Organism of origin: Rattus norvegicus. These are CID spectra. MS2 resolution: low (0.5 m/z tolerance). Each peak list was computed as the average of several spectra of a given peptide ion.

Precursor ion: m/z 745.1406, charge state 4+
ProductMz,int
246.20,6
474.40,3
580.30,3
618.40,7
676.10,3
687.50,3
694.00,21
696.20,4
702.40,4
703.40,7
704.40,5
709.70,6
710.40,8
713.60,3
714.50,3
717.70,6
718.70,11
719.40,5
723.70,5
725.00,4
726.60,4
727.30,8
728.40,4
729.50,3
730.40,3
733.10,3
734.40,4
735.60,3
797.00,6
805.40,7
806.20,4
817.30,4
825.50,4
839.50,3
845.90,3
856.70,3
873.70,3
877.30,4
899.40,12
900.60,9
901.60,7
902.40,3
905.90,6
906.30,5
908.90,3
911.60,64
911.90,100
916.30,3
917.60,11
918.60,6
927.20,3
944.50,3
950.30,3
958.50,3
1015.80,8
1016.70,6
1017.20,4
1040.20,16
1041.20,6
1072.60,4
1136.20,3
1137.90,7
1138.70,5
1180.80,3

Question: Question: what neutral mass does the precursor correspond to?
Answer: Subtract 1.00728 from the m/z and multiply the result by 4: 2976.533 Da.

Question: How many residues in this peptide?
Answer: Residue count: 26.

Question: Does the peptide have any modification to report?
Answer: No, none to report.

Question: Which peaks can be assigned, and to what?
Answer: {"y(2) +VK": 246.20, "y(5) +KED": 618.40, "y(14)^2+": 805.40, "y(16)^2+ +DK": 927.20, "y(18)^2+ +PE": 1040.20, "y(18)^3+": 694.00, "b(6)": 703.40, "b(8) +PV": 899.40, "b(17)^2+": 958.50, "b(21)^2+": 1180.80, "b(24)^3+ +KED": 911.90, "y(6)-NH3": 730.40, "b(8) 13C": 900.60}

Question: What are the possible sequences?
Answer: YNALKIPVPEDKYTALVDAEEKEDVK (0.99)

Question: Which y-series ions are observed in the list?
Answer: y2, y5, y14, y16 and y18.

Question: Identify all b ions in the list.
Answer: b6, b8, b17, b21 and b24.

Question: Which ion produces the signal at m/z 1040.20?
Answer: That peak, m/z 1040.20, is y(18)^2+: the last 18 residues (PEDKYTALVDAEEKEDVK), charge 2+.

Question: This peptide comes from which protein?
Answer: ATP synthase peripheral stalk subunit d, mitochondrial (Atp5pd, P31399), residues 74 to 99.